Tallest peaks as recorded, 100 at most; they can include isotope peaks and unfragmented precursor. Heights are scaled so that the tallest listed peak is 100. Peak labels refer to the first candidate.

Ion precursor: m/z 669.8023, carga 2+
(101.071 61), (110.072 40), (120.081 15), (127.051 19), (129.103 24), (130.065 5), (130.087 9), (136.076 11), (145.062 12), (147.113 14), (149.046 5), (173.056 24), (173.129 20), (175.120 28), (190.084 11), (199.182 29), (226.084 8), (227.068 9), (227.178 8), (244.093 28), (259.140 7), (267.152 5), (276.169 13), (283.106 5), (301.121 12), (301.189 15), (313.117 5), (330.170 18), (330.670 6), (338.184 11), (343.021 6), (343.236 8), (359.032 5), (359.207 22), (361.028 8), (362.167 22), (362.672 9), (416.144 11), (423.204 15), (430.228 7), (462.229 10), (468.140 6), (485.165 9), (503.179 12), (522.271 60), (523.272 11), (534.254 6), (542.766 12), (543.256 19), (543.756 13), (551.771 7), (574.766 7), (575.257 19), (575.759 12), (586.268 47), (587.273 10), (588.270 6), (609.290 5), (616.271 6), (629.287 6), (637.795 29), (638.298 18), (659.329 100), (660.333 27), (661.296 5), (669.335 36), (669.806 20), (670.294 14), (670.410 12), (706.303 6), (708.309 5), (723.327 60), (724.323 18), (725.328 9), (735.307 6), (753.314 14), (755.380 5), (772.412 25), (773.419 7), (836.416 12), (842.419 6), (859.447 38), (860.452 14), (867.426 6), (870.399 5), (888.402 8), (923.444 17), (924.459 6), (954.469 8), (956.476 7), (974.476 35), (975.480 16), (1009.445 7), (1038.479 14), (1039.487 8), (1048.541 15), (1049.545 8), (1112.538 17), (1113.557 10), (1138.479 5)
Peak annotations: 175.120 [y1], 276.169 [y2], 423.204 [y3], 586.268 [y4], 723.327 [y5], 362.167 [y5^2], 836.416 [y6], 923.444 [y7], 462.229 [y7^2], 1038.479 [y8], 173.056 [b2], 301.121 [b3], 416.144 [b4], 503.179 [b5], 753.314 [b7], 259.140 [y2-NH3], 359.207 [y3-CH4SO], 522.271 [y4-CH4SO], 659.329 [y5-CH4SO], 706.303 [y5-NH3], 330.170 [y5-CH4SO^2], 772.412 [y6-CH4SO], 859.447 [y7-CH4SO], 430.228 [y7-CH4SO^2], 974.476 [y8-CH4SO], 574.766 [y9-H2O^2], 575.257 [y9-NH3^2], 283.106 [b3-H2O], 485.165 [b5-H2O], 735.307 [b7-H2O], 145.062 [a2], 725.328 [a7], 637.795 [parent-CH4SO^2], 338.184 [int(SIH)], 101.071 [imm. Q], 110.072 [imm. H], 136.076 [imm. Y], 330.670 [y5-CH4SO^2 isotope], 362.672 [y5^2 isotope], 523.272 [y4-CH4SO isotope], 575.759 [y9-NH3^2 isotope], 587.273 [y4 isotope], 638.298 [parent-CH4SO^2 isotope], 660.333 [y5-CH4SO isotope], 773.419 [y6-CH4SO isotope], 860.452 [y7-CH4SO isotope], 975.480 [y8-CH4SO isotope], 1039.487 [y8 isotope]
Candidates, best first: {"GDQDSIHYM[Oxidation]TR": "strong, 90%"}
Modified residues: oxidation on M9
Precursor error: +17.2 ppm
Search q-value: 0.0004
Protein match: Succinate dehydrogenase [ubiquinone] flavoprotein subunit, mitochondrial (SDH1, Q00711)
Residues: 125-135
Species: Saccharomyces cerevisiae
Stretches of unproven order: G1-D2

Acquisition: Taxonomy: Saccharomyces cerevisiae. Digestion was done with trypsin. Tandem mass spectra were obtained by HCD.